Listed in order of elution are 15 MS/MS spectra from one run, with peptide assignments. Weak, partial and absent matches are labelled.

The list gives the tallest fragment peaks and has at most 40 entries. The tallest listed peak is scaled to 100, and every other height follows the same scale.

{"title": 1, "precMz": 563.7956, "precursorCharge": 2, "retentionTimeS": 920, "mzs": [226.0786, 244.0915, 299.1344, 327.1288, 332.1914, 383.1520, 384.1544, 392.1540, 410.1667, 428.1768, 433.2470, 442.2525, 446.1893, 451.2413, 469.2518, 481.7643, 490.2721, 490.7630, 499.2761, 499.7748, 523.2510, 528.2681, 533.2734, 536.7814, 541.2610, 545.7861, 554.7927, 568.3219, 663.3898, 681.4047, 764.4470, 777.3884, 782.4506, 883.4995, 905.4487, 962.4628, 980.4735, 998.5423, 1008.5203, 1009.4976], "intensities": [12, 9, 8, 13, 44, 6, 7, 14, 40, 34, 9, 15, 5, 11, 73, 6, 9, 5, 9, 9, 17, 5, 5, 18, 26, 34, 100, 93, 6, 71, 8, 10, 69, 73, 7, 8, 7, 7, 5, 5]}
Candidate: not identified

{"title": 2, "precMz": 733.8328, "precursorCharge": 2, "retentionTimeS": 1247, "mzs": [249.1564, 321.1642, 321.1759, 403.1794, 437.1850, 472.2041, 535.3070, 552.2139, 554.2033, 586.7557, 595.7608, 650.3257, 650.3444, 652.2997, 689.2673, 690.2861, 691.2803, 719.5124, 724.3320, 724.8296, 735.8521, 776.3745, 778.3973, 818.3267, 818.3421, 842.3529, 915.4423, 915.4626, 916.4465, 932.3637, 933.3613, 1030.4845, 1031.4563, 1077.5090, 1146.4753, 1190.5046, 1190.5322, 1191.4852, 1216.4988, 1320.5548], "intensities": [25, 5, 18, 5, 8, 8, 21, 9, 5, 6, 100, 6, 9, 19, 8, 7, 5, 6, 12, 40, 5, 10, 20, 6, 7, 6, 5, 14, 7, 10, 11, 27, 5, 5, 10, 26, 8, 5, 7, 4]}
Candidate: YIC[Carbamidomethyl]DHQDTISSK [0.75]
Peaks accounted for: {"y(10)^2": 595.7608, "precursor-H2O^2": 724.8296, "y(9)": 1030.4845, "y(10)": 1190.5046, "a(2)": 249.1564, "y(5)": 535.3070, "y(7)": 778.3973, "y(11)^2": 652.2997, "y(3)": 321.1759, "y(8)": 915.4626, "b(7) iso1": 933.3613, "b(9)": 1146.4753, "b(7)": 932.3637, "y(6)": 650.3444, "b(4)": 552.2139, "b(5)": 689.2673, "b(3)": 437.1850, "b(10)-NH3": 1216.4988, "y(10)-H2O^2": 586.7557, "b(11)": 1320.5548}

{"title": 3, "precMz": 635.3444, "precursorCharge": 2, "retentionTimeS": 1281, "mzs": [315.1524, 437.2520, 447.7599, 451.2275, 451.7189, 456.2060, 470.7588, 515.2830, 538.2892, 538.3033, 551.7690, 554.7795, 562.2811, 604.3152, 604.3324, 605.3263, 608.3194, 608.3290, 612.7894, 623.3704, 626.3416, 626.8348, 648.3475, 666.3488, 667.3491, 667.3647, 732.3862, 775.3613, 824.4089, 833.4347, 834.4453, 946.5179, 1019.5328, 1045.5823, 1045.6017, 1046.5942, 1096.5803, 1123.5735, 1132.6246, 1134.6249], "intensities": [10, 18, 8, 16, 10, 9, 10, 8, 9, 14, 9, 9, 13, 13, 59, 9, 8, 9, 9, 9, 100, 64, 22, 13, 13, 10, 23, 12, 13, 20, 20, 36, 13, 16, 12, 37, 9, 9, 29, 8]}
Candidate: unidentified

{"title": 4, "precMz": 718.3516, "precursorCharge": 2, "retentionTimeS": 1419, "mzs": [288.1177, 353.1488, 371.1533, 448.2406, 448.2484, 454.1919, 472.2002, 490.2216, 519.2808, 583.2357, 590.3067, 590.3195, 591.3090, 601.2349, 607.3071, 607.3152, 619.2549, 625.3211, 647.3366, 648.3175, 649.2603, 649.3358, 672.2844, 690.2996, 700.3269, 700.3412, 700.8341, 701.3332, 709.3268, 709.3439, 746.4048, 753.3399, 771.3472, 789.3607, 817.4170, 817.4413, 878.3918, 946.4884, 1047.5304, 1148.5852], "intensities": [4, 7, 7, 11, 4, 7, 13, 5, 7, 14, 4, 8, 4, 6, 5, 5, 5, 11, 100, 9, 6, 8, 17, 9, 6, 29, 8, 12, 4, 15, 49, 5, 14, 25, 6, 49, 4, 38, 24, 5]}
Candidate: GETTTEAVGAATAEK [0.75]
Peaks accounted for: {"y(7)": 647.3366, "y(8)": 746.4048, "y(9)": 817.4413, "y(10)": 946.4884, "b(8)": 789.3607, "y(11)": 1047.5304, "b(7)-H2O": 672.2844, "precursor-H2O^2": 709.3439, "b(8)-H2O": 771.3472, "b(5)-H2O": 472.2002, "y(13)^2": 625.3211, "y(4)": 448.2406, "b(7)": 690.2996, "y(6)": 590.3195, "b(4)-H2O": 371.1533, "y(5)": 519.2808, "b(6)-H2O": 601.2349, "b(5)": 490.2216, "b(6)": 619.2549, "y(12)": 1148.5852, "b(3)": 288.1177}

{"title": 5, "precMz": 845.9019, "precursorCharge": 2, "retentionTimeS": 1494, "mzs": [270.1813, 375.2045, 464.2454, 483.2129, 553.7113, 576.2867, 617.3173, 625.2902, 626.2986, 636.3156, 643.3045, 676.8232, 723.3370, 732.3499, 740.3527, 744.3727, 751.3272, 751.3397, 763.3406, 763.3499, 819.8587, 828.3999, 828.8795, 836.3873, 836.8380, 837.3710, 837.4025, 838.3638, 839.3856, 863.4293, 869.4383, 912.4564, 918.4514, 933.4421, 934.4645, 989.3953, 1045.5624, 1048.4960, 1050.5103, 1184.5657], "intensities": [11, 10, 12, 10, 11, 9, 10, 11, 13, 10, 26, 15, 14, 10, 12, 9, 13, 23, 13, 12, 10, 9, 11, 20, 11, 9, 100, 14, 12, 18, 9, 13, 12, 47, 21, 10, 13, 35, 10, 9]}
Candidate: unidentified

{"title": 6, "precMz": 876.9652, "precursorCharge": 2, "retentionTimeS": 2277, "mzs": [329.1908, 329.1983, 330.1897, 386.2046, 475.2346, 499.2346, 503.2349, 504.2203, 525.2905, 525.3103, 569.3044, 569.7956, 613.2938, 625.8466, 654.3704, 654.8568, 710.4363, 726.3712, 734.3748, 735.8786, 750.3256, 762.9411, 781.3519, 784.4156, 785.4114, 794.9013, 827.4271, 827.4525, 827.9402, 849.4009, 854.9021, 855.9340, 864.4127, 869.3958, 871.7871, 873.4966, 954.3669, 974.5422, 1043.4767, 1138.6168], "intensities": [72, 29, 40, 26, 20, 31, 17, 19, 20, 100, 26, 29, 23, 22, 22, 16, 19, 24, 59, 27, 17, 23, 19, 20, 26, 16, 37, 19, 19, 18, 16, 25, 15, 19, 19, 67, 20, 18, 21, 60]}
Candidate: VSVC[Carbamidomethyl]GLYTYGKPVPGR [0.99]
Modified residues: carbamidomethylation on C4
Protein: Alpha-2-macroglobulin (A2M, Q7SIH1)
Peaks accounted for: {"y(5)": 525.3103, "y(3)": 329.1908, "y(8)": 873.4966, "y(13)^2": 734.3748, "y(15)^2": 827.4271, "y(10)^2": 569.3044, "y(12)^2": 654.3704, "y(11)^2": 625.8466, "b(9)": 1043.4767, "a(5)": 475.2346, "y(7)": 710.4363, "y(9)": 974.5422, "b(5)": 503.2349}

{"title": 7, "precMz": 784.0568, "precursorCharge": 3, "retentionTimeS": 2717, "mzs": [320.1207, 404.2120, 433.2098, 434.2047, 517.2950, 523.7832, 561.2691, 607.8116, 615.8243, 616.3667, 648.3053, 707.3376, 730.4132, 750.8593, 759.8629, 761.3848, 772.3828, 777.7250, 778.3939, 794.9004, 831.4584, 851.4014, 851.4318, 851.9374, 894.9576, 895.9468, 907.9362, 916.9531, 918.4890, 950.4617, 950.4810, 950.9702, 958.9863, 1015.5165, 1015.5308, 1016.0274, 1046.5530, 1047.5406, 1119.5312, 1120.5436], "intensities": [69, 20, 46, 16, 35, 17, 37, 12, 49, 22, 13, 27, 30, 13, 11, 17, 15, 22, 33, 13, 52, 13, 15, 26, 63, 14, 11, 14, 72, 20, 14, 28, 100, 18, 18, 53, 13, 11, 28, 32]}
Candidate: N[Deamidated]GFIQSLKDDPSQSTNVLGEAK as its M+1 isotope [0.90]
Modified residues: deamidation on N1
Protein: Immunoglobulin G-binding protein A (spa, P38507)
Peaks accounted for: {"y(18)^2": 958.9863, "y(9)": 918.4890, "b(3)": 320.1207, "y(17)^2": 894.9576, "y(19)^2 iso1": 1016.0274, "y(8)": 831.4584, "y(12)^2": 615.8243, "b(4)": 433.2098, "b(5)": 561.2691, "y(5)": 517.2950, "b(10) iso1": 1120.5436, "y(7)": 730.4132, "y(18)-NH3^2 iso1": 950.9702, "b(10)": 1119.5312, "b(13)-H2O^2": 707.3376, "y(16)^2 iso1": 851.9374, "y(6)": 616.3667, "precursor-H2O^3": 777.7250, "y(4)": 404.2120, "y(18)-NH3^2": 950.4617, "y(19)^2": 1015.5308, "b(7)": 761.3848, "y(10)^2": 523.7832, "y(16)^2": 851.4318, "b(17)^2": 916.9531, "y(15)^2": 794.9004, "y(10)": 1046.5530, "b(14)-H2O^2": 750.8593, "b(6)": 648.3053, "b(14)^2": 759.8629, "b(17)-H2O^2": 907.9362}

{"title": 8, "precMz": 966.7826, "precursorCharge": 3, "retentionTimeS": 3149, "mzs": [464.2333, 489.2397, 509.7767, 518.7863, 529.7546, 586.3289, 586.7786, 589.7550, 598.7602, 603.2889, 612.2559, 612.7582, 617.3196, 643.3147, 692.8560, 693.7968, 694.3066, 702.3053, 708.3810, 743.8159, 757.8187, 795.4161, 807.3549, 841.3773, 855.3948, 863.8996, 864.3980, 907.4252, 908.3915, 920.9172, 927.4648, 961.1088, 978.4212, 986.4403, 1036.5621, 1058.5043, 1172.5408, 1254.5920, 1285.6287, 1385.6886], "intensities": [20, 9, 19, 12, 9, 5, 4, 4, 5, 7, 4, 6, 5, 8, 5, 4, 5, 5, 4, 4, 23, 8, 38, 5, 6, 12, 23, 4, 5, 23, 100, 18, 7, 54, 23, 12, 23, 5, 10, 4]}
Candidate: KM[Oxidation]NALSYDHPETFEGLFANQDGIQR as its M+1 isotope [0.15] or KM[Oxidation]N[Deamidated]ALSYDHPETFEGLFANQDGIQR [0.10] or KM[Oxidation]NALSYDHPETFEGLFAN[Deamidated]QDGIQR [0.05]
A deamidated peptide is hard to tell from a heavier isotope of the unmodified one.
Peaks accounted for for the leading candidate: {"b(7)-NH3": 807.3549, "b(6)-H2O": 643.3147, "y(22)^2": 1254.5920, "b(12)^2": 702.3053, "b(12)-NH3^2": 693.7968}

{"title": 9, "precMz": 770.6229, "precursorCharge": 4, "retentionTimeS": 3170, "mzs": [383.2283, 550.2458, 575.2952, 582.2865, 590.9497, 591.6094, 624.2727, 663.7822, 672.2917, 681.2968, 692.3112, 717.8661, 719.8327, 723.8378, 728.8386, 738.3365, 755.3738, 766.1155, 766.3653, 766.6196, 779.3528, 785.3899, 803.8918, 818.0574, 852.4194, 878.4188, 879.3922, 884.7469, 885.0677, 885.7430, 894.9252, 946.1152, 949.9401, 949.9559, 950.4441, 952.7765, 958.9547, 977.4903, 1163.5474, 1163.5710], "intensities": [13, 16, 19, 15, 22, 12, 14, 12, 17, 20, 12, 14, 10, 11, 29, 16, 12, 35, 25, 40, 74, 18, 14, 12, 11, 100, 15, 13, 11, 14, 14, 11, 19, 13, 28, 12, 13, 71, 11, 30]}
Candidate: VEYEPIEMYHKAPVPDDAIVC[Carbamidomethyl]RC[Carbamidomethyl]ER as its M+3 isotope [0.30]
Peaks accounted for: {"b(20)^3": 766.3653, "y(6)": 879.3922, "b(16)^2": 949.9559}

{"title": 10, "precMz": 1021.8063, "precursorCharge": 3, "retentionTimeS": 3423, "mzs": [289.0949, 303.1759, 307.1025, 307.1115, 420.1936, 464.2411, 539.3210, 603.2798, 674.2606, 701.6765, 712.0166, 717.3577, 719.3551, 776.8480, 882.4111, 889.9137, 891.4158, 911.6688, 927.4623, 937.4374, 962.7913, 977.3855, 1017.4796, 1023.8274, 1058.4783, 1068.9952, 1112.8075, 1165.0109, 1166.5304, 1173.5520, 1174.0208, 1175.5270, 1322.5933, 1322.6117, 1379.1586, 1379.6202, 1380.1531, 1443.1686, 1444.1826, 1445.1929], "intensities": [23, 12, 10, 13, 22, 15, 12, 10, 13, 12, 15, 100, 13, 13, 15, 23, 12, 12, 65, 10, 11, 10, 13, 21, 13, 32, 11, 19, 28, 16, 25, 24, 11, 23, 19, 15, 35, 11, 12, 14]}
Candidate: NGTSENLYN[Deamidated]DGYWLFVEGNHDVLEFK as its M+2 isotope [0.20] or N[Deamidated]GTSENLYNDGYWLFVEGNHDVLEFK as its M+2 isotope [0.15] or NGTSEN[Deamidated]LYNDGYWLFVEGNHDVLEFK as its M+2 isotope [0.05] or NGTSENLYNDGYWLFVEGNHDVLEFK as its M+3 isotope [0.05]
A deamidated peptide is hard to tell from a heavier isotope of the unmodified one.
Peaks accounted for for the leading candidate: {"y(12)^2": 717.3577, "y(19)-NH3^2": 1165.0109, "y(19)^2": 1173.5520, "b(9)-NH3": 977.3855}

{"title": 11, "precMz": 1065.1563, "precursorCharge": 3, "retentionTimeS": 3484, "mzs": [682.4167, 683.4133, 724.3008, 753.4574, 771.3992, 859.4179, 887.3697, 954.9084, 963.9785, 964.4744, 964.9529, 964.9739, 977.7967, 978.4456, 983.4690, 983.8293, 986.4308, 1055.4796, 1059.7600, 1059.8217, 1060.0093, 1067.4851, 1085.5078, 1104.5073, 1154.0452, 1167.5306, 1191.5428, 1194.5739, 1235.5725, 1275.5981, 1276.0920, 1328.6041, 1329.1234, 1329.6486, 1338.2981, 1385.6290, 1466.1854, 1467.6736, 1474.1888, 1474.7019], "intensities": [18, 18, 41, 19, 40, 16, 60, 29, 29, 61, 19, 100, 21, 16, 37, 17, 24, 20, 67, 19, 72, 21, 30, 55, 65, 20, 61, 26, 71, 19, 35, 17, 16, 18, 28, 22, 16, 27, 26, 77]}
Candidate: MYFLTAHHC[Carbamidomethyl]GMGTASTAASIVVYWNYQN [0.90]
Modified residues: carbamidomethylation on C9
Protein: Protease 1 (P15636)
Peaks accounted for: {"b(23)^2": 1235.5725, "b(22)^2": 1154.0452, "y(6)": 887.3697, "b(21)^2": 1104.5073, "y(5)": 724.3008, "b(8)-H2O": 983.4690, "y(8)": 1085.5078, "b(18)^2": 954.9084, "y(7)": 986.4308, "b(25)^2": 1385.6290, "b(24)^2": 1328.6041}

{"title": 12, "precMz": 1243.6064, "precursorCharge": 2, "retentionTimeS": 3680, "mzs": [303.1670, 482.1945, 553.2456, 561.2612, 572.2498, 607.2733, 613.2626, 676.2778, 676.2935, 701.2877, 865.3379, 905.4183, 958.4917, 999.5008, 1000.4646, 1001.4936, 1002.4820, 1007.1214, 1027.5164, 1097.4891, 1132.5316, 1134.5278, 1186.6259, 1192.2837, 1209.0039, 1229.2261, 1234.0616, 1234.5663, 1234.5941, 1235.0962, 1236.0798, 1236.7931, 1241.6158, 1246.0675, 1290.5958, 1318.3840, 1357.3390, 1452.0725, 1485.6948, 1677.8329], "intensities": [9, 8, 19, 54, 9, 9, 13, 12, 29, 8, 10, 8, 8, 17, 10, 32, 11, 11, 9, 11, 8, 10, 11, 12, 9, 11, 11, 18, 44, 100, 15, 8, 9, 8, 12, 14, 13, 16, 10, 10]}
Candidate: EQQNAFYEILHLPNLN[Deamidated]EEQR [0.45]
Peaks accounted for: {"precursor-NH3^2": 1235.0962, "y(4)": 561.2612, "precursor-H2O^2": 1234.5941, "y(5)": 676.2935, "b(5)-H2O": 553.2456, "y(8)": 1000.4646, "y(15)^2": 958.4917, "b(4)-H2O": 482.1945, "b(6)-NH3": 701.2877}

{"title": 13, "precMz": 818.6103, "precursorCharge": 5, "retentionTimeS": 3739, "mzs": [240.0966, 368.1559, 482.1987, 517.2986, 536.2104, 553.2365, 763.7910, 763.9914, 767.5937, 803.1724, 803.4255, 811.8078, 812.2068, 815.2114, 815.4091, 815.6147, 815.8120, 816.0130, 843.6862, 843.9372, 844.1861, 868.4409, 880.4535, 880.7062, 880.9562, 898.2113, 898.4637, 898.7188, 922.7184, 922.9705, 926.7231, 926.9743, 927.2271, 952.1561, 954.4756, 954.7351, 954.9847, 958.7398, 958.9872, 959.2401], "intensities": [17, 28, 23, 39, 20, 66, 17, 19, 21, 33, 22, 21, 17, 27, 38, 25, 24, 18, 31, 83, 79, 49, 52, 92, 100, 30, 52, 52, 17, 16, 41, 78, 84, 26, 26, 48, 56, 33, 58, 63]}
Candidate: EQQNAFYEILHLPNLTEEQRN[Deamidated]GFIQSLKDDPSVSK [0.35] or EQQNAFYEILHLPN[Deamidated]LTEEQRNGFIQSLKDDPSVSK [0.05] or EQQNAFYEILHLPNLTEEQRNGFIQSLKDDPSVSK as its M+1 isotope [0.05]
Peaks accounted for for the leading candidate: {"b(5)-H2O": 553.2365, "y(23)^3": 868.4409, "y(5)": 517.2986, "precursor-NH3^5 iso1": 815.4091, "b(3)-H2O": 368.1559, "precursor-NH3^5": 815.2114, "precursor-NH3^5 iso2": 815.6147, "precursor-NH3^5 iso3": 815.8120, "b(4)-H2O": 482.1987, "b(2)-H2O": 240.0966}

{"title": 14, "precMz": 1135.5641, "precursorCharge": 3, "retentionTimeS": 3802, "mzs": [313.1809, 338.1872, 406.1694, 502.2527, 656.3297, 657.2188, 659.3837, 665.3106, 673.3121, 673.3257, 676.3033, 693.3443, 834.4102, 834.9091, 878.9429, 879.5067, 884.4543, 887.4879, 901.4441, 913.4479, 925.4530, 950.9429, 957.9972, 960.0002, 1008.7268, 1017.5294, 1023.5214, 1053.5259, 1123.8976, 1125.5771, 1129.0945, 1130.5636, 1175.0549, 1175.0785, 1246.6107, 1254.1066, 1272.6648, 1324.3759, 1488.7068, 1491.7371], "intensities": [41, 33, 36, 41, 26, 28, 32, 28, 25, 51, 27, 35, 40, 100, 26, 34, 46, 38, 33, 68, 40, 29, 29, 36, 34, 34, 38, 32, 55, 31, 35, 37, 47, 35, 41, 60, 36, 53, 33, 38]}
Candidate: [Carbamyl]-IVGYNTEADVHFVPVSAYVGDNLVEPSPNMK [0.40]
Peaks accounted for: {"b(17)-NH3^2": 913.4479, "y(6)": 673.3257, "b(3)": 313.1809, "b(15)-NH3^2": 834.4102, "b(13)": 1488.7068, "y(8)": 901.4441}

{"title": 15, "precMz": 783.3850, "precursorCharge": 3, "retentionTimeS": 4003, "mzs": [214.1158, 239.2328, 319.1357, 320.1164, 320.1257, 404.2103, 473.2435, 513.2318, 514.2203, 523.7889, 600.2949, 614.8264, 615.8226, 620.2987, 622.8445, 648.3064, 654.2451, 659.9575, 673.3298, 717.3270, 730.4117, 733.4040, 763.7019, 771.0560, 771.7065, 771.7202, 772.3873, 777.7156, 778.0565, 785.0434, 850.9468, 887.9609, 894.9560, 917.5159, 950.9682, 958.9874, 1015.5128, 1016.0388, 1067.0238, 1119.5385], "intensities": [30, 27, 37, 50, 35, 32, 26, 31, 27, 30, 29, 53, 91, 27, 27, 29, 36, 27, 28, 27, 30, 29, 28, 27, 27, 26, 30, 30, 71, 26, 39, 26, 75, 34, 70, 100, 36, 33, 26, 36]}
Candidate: NGFIQ[Deamidated]SLKDDPSQSAN[Deamidated]LLAEAK [0.25] or NGFIQSLKDDPSQ[Deamidated]SAN[Deamidated]LLAEAK [0.10]
The peaks do not settle the modification site.
Peaks accounted for for the leading candidate: {"y(18)^2": 958.9874, "precursor-NH3^3 iso1": 778.0565, "y(16)^2": 850.9468, "b(3)": 319.1357, "b(10)": 1119.5385, "y(19)^2": 1015.5128, "y(9)": 917.5159, "precursor-NH3^3": 777.7156, "b(11)-NH3^2": 600.2949, "b(6)": 648.3064}

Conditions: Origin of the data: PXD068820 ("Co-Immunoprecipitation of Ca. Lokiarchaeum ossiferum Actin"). The sample is from Candidatus Lokiarchaeum ossiferum. The sample: material: formaldehyde-crosslinked cell lysate; treatment: IgG beads (control); extract: immunoprecipitation, on-bead digest. Enzyme: trypsin. The spectra were recorded on timsTOF HT.